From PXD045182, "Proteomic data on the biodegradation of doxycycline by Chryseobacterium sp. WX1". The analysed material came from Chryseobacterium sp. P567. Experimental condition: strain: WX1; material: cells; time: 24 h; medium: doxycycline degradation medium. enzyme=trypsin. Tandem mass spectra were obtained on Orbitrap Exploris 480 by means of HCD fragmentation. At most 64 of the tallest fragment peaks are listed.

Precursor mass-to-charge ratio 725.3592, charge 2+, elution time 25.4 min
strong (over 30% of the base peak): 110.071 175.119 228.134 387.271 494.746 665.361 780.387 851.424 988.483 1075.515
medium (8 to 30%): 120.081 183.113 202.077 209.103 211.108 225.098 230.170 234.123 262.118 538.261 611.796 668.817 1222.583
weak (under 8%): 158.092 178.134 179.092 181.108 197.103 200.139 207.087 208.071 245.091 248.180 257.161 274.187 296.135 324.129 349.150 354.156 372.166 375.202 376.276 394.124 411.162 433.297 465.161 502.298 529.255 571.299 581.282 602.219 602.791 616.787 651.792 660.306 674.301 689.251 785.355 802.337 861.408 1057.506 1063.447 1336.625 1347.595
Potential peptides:
#1 INFSHADYDLVR: 99%
Modifications: none
Calculated monoisotopic mass: 1448.7048 Da
Intensity explained: 88%
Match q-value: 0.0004
Observed mass: 1448.704 Da
Peaks accounted for:
110.071,H immonium
120.081,F immonium
158.092,y1-NH3
175.119,y1
181.108,HA-CO internal
197.103,SH-CO internal
200.139,a2
207.087,SH-H2O internal
209.103,HA internal
211.108,b2-NH3
225.098,SH internal
228.134,b2
234.123,NF-CO internal
257.161,y2-NH3
262.118,NF internal
274.187,y2
296.135,SHA internal
324.129,HAD internal
349.150,NFS internal
354.156,FSH-H2O internal
372.166,FSH internal
375.202,b3
387.271,y3
394.124,DYD internal
411.162,SHAD internal
465.161,ADYD internal
494.746,y8(2+)
502.298,y4
529.255,y9-H2O(2+)
538.261,y9(2+)
581.282,b5-H2O
602.791,y10-H2O(2+)
611.796,y10(2+)
660.306,y11-NH3(2+)
665.361,y5
668.817,y11(2+)
780.387,y6
785.355,b7
851.424,y7
988.483,y8
1057.506,y9-H2O
1063.447,b9
1075.515,y9
1222.583,y10
1336.625,y11